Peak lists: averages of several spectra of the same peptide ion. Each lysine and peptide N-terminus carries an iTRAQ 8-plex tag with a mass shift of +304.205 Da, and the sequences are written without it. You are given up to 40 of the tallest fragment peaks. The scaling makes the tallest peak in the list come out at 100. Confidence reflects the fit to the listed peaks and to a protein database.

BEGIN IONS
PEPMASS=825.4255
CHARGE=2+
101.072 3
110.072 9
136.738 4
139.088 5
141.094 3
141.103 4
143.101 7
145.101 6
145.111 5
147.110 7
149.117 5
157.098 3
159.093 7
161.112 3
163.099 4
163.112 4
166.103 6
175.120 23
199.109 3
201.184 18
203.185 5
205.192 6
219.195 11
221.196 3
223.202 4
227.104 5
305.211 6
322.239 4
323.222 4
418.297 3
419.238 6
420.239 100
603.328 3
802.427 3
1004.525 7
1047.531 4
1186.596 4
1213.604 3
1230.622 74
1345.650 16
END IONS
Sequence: DPETTAQWIER (0.99)
Modifications: only the fixed ones
Elemental formula: C65[13C]7H112N19[15N]O24
Calculated mass: 1648.8364 Da
Cleavages seen: 5 of 10
Order not fixed by the main ion series: P2-E3, A6-Q7, W8-E10
Assignments:
- 420.239: b1
- 1230.622: y10
- 175.120: y1
- 1004.525: y8
- 159.093: W immonium
- 305.211: whole tag
- 227.104: PE internal
- 1047.531: b7
- 802.427: y6
- 1213.604: y10-NH3
- 101.072: Q immonium
- 199.109: PE-CO internal
- 603.328: y4

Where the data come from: This sample is of Escherichia coli origin. The peptide ions were fragmented by HCD.